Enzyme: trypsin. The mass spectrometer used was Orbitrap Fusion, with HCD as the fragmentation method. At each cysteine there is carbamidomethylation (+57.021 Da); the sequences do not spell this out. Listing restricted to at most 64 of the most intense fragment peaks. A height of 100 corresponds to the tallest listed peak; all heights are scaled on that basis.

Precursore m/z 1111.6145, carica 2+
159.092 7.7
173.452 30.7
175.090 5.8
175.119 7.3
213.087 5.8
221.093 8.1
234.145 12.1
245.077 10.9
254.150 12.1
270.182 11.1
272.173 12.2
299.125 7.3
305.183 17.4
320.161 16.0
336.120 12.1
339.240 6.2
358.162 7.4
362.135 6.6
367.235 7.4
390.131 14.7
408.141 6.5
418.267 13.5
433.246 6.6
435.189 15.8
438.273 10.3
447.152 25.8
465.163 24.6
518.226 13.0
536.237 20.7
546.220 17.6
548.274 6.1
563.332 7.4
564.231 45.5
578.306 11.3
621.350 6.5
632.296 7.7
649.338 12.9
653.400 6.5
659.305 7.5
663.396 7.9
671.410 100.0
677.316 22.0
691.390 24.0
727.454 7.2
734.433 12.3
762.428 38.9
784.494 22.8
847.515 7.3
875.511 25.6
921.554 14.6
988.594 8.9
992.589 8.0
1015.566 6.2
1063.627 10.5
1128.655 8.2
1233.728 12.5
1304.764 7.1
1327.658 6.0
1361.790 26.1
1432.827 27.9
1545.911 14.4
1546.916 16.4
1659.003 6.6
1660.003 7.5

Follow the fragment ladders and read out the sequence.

From precursor m/z 1111.6145 and charge 2+, the neutral mass comes to 2221.214 Da.

y-ion ladder, read starting at the C-terminus, from H2O plus a proton (19.018):
y2 234.145: +215.127 = a gap consistent with K + S
y3 305.183: +71.038 = A
y4 418.267: +113.084 = L/I
y? 671.410: +253.143 = a gap consistent with P + R
y? 784.494: +113.084 = L/I
y? 921.554: +137.060 = H
y? 992.589: +71.035 = A
y? 1063.627: +71.038 = A
y? 1233.728: +170.101 = a gap consistent with A + V, or G + L/I
y? 1304.764: +71.036 = A
y? 1361.790: +57.026 = G
y? 1432.827: +71.037 = A
y? 1545.911: +113.084 = L/I
y? 1659.003: +113.092 = L/I
The last y ion falls 563.22 short of MH+, which corresponds to a stretch that the mass alone does not identify

The b-ion series, read from the N-terminus, with a start of 1.007 (one proton):
b2 245.077: +244.070 = a gap consistent with D + E, or M(+15.99) + P
b3 408.141: +163.064 = Y
b4 465.163: +57.022 = G
b5 564.231: +99.068 = V
b6 677.316: +113.085 = L/I

Combined: [gap 244.070]YGVLLAGA[gap 170.101]AAHL[gap 253.143]LA[gap 215.127]. These steps give only the mass of each gap. Read L as L or I.

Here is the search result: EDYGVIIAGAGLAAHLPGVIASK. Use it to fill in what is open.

ED weighs 244.070, for the gap of 244.070.
GL weighs 170.106, for the gap of 170.101.
PGV weighs 253.143, for the gap of 253.143.
SK weighs 215.127, for the gap of 215.127.
Peptide mass: 2221.211 Da (calculated).

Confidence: 0.99
Peak annotations:
* 221.09 = int(YG)
* 234.15 = y2
* 245.08 = b2
* 254.15 = int(PGV)
* 270.18 = int(GVI)
* 305.18 = y3
* 320.16 = int(YGV)
* 336.12 = int(DYG)
* 367.24 = int(LPGV)
* 390.13 = b3-18
* 408.14 = b3
* 418.27 = y4
* 433.25 = int(YGVI)
* 435.19 = int(DYGV)
* 438.27 = int(PGVIA)
* 447.15 = b4-18
* 465.16 = b4
* 536.24 = a5
* 546.22 = b5-18
* 564.23 = b5
* 653.40 = y7-18
* 659.31 = b6-18
* 671.41 = y7
* 677.32 = b6
* 784.49 = y8
* 921.55 = y9
* 992.59 = y10
* 1063.63 = y11
* 1233.73 = y13
* 1304.76 = y14
* 1361.79 = y15
* 1432.83 = y16
* 1545.91 = y17
* 1546.92 = y17 13C
* 1659.00 = y18
* 1660.00 = y18 13C